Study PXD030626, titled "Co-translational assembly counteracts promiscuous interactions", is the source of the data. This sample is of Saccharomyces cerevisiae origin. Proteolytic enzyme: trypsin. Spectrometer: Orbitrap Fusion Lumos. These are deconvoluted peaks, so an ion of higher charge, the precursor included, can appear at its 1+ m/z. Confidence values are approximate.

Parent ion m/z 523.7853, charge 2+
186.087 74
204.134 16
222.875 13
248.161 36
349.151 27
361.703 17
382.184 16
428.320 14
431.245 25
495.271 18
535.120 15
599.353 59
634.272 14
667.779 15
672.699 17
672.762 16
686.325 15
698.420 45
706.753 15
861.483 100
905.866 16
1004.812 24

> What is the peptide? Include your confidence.
1) GQYVHTITK 99%

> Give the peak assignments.
  861.483 y7+
  186.087 b2+
  599.353 y5+
  698.420 y6+
  248.161 y2+
  349.151 b3+
  431.245 y7++
  495.271 y8++
  686.325 b6+

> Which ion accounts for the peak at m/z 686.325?
m/z 686.325 corresponds to b6+, i.e. the first 6 residues (GQYVHT), charge 1+.

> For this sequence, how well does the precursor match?
The expected m/z is 523.7851, making the error +0.4 ppm.